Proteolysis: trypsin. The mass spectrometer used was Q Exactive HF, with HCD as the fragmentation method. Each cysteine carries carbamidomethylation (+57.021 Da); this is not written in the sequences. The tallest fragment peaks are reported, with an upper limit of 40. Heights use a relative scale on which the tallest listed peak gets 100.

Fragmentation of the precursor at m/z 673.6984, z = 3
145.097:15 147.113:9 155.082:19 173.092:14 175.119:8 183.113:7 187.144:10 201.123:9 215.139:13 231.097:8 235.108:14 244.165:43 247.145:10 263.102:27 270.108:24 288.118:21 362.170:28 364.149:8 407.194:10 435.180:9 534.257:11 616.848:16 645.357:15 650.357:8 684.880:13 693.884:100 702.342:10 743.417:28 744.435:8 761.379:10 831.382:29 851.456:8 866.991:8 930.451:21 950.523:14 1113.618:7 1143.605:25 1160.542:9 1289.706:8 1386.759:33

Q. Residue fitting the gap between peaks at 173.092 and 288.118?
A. Subtraction gives 115.026, which matches the residue mass of aspartate (D) (115.027).

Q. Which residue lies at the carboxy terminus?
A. It is lysine (K).

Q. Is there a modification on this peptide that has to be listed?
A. No modification to report.

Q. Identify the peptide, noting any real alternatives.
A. {"ATDFVVPGPGKVEITYTPK": 0.99}

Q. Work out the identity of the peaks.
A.
145.097  a2
147.113  y1
155.082  b2-H2O
173.092  b2
187.144  int(IT-CO)
215.139  int(IT)
235.108  int(DF-CO)
244.165  y2
247.145  int(FV)
263.102  int(DF)
270.108  b3-H2O
288.118  b3
362.170  int(DFV)
364.149  int(TDF)
534.257  b5
616.848  y11 2+
645.357  y12 2+
684.880  y13-H2O 2+
693.884  y13 2+
743.417  y14 2+
851.456  y7
950.523  y8
1289.706  y12
1386.759  y13

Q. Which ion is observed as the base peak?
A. The peak at m/z 693.884 is y13 2+: the last 13 residues (PGPGKVEITYTPK), charge 2+.